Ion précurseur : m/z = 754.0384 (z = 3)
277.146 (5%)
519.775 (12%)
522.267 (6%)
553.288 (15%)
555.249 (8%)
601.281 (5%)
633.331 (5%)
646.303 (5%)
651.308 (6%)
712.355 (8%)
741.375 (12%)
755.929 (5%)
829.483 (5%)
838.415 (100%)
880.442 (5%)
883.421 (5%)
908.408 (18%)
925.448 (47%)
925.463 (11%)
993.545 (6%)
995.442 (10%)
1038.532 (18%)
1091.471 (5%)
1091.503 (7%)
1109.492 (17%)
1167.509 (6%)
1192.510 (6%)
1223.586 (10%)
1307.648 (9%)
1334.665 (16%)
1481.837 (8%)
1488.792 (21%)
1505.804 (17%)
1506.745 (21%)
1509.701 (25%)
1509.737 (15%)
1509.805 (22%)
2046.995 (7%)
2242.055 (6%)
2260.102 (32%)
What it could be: {"DVGHLEEGASGGLLSPSTPH[Carbamidomethyl]SR": "70%"}
Measured neutral mass: 2259.093 Da
Marked peaks:
| m/z | ion |
|---|---|
| 277.146 | y4++ |
| 519.775 | y9++ |
| 522.267 | b5 |
| 553.288 | y4 |
| 555.249 | b12++ |
| 633.331 | y12++ |
| 651.308 | b6 |
| 712.355 | y14++ |
| 741.375 | y6 |
| 838.415 | y7 |
| 908.408 | b9 |
| 925.448 | y8 |
| 995.442 | b10 |
| 1038.532 | y9 |
| 1091.471 | b12-H2O |
| 1109.492 | b12 |
| 1334.665 | y13-H2O |
| 2260.102 | parent |

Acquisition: The sample was obtained from Mus musculus. Recorded for this sample: material: bone marrow myeloma cells; treatment: immunoprecipitation with anti-YBX1 antibody; extract: YBX1 immunoprecipitate, in-gel trypsin digest. Protein digestion was performed with trypsin. The fragmentation method was CID, and the measurements were made on Q Exactive HF.